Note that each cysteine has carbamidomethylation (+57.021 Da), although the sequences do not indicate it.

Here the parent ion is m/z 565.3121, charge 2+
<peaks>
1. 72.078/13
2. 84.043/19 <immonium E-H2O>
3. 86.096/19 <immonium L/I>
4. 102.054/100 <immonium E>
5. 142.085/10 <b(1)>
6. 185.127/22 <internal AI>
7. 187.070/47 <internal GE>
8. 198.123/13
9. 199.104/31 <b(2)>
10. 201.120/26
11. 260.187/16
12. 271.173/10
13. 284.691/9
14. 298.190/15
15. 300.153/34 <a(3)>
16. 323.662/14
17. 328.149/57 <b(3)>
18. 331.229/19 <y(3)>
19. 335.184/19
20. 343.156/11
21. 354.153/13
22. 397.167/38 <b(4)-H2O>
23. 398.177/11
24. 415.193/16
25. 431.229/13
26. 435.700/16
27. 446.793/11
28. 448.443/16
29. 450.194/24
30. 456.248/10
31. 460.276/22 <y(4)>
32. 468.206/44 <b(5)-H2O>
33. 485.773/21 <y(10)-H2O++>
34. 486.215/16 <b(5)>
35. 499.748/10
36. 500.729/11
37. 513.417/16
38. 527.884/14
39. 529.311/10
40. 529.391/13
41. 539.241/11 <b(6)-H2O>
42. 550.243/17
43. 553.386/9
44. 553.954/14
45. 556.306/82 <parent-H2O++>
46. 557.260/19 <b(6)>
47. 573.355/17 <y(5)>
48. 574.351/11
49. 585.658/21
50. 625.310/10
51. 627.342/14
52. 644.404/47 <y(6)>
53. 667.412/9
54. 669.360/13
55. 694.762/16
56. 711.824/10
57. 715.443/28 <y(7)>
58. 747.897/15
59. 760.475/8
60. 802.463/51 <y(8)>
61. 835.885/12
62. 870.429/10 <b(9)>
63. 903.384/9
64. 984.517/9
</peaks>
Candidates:
#1 (+27.99)-LGESAAIEALK, 0.45
#2 (+27.99)-LGESAAIEAIK, 0.45
Precursor neutral mass: 1128.610 Da

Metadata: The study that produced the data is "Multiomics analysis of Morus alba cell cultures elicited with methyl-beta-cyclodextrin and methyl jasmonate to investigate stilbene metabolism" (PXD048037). The biological material was derived from Morus alba. Sample conditions: material: suspension culture cells; extract: total protein, phenol extraction, tryptic digest; time: 72 h. Cleavage enzyme: trypsin. Instrument and fragmentation method: 6550 iFunnel Q-TOF LC/MS, CID.